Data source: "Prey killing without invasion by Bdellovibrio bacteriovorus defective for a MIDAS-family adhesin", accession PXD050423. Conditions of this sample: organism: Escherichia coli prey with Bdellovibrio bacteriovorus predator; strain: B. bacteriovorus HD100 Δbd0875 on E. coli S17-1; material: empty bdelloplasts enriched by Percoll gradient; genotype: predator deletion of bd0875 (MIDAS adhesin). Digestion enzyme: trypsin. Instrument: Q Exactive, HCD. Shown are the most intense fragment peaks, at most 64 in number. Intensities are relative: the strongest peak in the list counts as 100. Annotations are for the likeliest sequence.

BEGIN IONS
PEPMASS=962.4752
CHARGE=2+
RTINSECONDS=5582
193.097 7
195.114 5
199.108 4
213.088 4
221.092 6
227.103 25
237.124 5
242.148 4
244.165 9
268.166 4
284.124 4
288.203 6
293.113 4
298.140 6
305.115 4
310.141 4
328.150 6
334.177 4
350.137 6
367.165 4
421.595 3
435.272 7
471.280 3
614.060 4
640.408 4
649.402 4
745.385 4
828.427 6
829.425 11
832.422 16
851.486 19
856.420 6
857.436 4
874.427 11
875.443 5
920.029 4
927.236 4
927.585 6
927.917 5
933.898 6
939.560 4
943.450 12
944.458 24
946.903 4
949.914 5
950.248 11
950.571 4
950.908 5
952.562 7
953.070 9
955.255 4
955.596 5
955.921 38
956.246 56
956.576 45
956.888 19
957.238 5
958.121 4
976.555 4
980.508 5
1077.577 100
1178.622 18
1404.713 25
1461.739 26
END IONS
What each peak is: {"288.203": "y2 +IR", "435.272": "y3 +F", "649.402": "y5 +TL", "851.486": "y7 +AM", "980.508": "y8 +E", "1077.577": "y9 +P", "1178.622": "y10 +T", "1404.713": "y12 +PE", "1461.739": "y13 +G", "334.177": "b3 +LGY", "284.124": "internal EGP", "298.140": "internal PEA", "310.141": "internal PET-H2O", "328.150": "internal PET", "350.137": "internal GYE"}
Ranking:
  LGYEGPETPEAMTLFIR | 0.90
Modified residues: none | Matched intensity: 35% | Bond coverage: 10 of 16 | Observed mass: 1922.936 Da